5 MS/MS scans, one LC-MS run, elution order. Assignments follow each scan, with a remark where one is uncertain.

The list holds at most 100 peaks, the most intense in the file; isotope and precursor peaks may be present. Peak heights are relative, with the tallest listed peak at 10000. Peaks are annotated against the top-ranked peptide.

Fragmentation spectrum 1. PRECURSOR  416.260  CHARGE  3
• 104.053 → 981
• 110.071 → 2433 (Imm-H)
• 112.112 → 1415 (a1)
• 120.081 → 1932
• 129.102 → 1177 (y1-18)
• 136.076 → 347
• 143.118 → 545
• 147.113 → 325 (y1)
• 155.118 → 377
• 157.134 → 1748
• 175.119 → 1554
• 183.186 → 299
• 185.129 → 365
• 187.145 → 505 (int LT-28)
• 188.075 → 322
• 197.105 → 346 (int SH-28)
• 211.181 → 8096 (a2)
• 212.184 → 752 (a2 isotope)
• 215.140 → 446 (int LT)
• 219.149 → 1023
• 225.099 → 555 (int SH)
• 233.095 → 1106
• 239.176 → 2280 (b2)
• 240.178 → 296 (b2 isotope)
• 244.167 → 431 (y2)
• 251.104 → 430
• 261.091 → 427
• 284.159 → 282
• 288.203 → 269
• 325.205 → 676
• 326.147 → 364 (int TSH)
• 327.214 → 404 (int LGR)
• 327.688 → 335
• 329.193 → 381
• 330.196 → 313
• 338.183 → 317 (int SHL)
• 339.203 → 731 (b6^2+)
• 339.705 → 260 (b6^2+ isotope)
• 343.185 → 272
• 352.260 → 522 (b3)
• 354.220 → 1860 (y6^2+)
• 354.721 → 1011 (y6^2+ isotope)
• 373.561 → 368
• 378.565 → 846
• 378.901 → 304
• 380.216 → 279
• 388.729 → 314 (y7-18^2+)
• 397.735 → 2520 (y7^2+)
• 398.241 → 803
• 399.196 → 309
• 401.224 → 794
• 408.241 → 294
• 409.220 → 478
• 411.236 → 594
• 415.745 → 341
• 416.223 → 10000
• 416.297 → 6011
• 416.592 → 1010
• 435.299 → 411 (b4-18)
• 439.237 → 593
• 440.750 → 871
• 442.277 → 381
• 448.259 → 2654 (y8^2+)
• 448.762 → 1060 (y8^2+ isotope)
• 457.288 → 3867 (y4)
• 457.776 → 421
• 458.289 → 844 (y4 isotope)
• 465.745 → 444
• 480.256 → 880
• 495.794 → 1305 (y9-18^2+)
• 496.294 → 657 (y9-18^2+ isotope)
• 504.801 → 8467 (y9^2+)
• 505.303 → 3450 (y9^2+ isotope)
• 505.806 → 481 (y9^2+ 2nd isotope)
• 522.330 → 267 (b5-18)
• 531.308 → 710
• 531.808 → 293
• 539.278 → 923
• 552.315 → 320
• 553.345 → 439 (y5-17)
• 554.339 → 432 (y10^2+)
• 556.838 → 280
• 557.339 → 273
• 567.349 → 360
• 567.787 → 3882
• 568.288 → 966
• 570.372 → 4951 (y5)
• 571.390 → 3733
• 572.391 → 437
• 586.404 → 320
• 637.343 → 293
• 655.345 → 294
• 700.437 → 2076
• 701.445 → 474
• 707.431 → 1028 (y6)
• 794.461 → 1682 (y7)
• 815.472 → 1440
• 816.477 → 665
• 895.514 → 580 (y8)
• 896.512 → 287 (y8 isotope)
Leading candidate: [Delta:H(2)C(2)]-LVLTSHLGRPK (probable, 85%) / another sequence or form (outside chance, 15%)

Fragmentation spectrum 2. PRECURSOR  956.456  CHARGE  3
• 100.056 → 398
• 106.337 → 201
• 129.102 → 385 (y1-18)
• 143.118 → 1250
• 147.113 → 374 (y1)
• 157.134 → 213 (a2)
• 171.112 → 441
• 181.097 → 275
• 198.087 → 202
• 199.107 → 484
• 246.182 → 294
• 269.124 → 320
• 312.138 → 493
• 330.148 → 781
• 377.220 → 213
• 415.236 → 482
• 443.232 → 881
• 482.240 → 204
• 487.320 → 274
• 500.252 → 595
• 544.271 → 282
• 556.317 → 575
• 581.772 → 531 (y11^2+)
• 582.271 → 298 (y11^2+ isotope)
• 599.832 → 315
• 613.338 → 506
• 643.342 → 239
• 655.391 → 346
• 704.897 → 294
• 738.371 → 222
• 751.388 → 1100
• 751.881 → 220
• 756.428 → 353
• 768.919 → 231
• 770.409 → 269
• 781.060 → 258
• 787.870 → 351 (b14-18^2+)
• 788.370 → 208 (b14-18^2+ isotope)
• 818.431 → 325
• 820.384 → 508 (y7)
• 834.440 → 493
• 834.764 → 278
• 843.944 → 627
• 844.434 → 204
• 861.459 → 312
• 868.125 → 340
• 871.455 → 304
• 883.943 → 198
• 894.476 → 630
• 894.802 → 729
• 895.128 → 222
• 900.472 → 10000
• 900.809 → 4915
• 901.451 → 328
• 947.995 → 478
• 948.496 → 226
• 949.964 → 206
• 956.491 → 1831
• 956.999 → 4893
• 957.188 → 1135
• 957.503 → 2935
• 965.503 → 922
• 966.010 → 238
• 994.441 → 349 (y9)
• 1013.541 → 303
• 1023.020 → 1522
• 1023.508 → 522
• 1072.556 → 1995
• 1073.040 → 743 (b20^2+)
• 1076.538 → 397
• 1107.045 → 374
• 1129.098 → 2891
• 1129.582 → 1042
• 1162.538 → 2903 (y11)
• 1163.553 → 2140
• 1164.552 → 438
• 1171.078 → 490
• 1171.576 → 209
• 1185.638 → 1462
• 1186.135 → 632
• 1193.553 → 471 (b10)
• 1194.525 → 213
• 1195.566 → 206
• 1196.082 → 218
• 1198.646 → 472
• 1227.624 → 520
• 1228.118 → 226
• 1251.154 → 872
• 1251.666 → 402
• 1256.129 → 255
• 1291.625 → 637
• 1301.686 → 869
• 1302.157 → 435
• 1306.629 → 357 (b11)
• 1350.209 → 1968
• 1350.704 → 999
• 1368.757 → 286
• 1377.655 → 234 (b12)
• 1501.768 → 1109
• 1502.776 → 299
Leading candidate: ALGYMEKPC[Propionamide]EIAQSIPASSPEDFNAK (outside chance, 35%) / another sequence or form (favoured, 65%)

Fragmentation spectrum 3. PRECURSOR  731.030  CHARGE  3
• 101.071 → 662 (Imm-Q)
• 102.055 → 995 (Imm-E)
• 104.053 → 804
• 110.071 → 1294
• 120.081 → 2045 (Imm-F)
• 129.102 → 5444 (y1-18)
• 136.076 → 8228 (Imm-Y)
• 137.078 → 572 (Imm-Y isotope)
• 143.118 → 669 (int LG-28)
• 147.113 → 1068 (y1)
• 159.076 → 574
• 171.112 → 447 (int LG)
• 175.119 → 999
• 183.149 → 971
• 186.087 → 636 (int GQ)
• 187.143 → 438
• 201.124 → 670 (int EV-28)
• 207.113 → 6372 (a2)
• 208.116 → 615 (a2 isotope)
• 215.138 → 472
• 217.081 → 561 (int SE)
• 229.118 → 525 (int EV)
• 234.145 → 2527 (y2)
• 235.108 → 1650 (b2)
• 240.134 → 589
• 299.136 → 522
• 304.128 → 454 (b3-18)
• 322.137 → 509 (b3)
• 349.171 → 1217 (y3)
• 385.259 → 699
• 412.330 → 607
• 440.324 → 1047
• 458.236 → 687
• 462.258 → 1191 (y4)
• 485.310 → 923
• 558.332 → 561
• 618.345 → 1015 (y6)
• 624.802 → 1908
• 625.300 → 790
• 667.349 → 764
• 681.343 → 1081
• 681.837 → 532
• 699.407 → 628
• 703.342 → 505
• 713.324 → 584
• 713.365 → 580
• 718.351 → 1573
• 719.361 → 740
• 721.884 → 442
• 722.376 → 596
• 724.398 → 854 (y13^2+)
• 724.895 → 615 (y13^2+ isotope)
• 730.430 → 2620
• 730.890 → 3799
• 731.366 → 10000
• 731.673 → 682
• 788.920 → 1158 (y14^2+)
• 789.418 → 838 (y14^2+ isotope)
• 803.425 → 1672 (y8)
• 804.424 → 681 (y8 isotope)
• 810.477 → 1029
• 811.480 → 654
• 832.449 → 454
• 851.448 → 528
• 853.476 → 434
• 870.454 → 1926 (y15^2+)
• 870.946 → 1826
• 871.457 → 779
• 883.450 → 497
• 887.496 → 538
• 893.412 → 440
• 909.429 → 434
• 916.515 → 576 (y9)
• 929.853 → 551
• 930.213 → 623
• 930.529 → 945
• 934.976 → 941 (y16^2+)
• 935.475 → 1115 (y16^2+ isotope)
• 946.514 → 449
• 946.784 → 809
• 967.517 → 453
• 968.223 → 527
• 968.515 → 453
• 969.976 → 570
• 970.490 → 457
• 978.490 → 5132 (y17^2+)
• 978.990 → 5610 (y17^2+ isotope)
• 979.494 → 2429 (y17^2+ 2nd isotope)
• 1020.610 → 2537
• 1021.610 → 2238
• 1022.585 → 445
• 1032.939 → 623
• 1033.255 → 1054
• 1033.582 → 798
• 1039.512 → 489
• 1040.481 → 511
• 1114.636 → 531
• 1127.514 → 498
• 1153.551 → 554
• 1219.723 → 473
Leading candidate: AYSEYEVREFLGQGVIDSK via the M+1 peak (secure, 99%)

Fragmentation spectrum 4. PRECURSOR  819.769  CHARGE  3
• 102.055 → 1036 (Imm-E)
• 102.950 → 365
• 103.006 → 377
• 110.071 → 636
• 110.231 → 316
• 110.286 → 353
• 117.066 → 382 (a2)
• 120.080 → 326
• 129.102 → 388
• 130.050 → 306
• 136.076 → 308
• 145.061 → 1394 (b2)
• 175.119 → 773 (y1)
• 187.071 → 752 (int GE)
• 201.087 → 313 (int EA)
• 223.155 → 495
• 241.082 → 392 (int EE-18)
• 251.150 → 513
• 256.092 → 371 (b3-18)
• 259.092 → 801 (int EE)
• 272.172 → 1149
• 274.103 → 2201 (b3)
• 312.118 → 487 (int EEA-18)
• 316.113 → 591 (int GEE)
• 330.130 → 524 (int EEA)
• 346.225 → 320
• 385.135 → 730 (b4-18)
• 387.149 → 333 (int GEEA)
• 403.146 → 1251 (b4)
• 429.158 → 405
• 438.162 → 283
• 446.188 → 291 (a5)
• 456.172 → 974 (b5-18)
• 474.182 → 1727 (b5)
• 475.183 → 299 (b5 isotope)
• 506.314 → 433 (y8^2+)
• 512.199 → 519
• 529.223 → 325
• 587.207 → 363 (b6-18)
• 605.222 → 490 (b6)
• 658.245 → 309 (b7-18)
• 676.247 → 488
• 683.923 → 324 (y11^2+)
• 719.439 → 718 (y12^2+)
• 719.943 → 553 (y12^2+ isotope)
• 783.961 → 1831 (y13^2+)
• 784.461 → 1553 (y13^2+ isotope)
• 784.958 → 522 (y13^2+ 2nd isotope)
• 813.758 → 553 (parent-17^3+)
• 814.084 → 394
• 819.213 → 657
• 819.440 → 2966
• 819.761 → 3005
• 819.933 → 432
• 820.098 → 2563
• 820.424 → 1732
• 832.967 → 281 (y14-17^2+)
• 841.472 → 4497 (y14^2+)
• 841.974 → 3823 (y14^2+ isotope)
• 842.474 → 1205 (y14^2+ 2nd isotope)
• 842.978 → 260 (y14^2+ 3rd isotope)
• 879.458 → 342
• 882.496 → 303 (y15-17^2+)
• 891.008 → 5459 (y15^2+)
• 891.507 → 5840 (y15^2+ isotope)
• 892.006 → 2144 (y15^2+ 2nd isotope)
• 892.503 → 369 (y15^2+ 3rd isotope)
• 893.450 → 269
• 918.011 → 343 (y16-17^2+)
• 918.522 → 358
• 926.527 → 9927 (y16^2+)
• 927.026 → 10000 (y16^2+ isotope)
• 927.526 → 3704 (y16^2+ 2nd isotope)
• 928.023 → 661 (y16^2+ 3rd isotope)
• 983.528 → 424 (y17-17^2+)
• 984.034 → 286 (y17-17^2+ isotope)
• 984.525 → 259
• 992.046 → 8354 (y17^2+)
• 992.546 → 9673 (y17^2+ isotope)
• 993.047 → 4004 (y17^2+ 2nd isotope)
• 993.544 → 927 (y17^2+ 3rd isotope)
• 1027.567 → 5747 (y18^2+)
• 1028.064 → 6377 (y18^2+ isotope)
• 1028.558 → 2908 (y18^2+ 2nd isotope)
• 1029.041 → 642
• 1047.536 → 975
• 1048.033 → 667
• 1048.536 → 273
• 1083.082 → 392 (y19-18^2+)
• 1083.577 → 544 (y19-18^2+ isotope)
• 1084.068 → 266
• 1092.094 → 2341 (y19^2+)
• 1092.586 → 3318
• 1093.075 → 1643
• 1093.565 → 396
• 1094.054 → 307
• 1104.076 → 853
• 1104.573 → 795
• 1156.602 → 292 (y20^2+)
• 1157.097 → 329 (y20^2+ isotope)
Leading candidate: SGEEAMAVDEALLEWGRKPVLR via the M+1 peak (probable, 90%)

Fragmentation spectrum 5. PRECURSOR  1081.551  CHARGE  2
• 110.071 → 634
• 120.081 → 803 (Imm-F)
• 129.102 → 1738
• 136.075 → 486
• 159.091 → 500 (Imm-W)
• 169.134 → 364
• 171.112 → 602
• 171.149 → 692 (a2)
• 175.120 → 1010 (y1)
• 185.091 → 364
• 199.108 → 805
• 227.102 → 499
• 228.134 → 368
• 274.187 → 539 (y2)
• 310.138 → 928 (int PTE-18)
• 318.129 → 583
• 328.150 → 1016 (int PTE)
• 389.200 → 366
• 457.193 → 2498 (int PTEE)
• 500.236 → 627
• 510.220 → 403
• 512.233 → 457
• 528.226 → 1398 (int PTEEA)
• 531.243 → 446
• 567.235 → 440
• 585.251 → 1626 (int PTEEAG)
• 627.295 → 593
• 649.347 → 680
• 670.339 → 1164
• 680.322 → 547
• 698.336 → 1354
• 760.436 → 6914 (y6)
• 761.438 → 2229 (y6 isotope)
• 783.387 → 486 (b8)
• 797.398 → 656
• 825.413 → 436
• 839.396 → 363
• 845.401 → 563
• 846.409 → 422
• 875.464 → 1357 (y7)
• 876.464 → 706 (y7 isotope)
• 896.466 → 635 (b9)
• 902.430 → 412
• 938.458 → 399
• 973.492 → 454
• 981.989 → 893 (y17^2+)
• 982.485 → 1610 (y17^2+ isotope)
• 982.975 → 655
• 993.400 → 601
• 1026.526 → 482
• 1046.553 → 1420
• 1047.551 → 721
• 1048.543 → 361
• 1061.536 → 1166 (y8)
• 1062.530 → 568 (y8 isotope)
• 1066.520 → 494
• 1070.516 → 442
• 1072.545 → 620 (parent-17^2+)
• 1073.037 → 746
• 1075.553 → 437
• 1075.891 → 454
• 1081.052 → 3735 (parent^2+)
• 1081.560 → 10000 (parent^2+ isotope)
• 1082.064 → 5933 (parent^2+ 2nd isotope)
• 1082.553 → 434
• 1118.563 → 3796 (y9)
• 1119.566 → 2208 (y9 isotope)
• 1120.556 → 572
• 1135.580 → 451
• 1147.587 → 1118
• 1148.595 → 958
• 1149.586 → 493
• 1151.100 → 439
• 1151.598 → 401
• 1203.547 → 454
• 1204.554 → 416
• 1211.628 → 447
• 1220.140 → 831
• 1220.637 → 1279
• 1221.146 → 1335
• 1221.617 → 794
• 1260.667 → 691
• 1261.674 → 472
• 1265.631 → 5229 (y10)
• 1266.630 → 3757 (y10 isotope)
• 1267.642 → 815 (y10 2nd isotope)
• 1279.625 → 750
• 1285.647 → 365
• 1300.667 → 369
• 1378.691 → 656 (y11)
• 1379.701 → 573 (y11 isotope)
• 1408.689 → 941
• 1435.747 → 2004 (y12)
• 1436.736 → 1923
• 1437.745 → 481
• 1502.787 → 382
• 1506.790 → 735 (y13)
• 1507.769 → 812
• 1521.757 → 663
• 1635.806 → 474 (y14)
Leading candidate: VVPTEEAGIFGWDPEFIVR via the M+1 peak (secure, 99%)

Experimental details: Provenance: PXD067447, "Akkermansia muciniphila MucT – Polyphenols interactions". Organism of origin: Akkermansia muciniphila ATCC BAA-835. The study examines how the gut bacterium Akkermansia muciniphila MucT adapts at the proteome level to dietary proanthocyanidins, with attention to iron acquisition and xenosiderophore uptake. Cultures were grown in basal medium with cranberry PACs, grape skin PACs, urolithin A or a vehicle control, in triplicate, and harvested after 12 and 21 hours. Recorded for this sample: strain: MucT (ATCC BAA-835); material: cells; medium: basal medium; treatment: vehicle control; time: 21 h. Enzyme used for proteolysis: trypsin. Spectra were acquired by HCD fragmentation; the instrument was Orbitrap Exploris 480.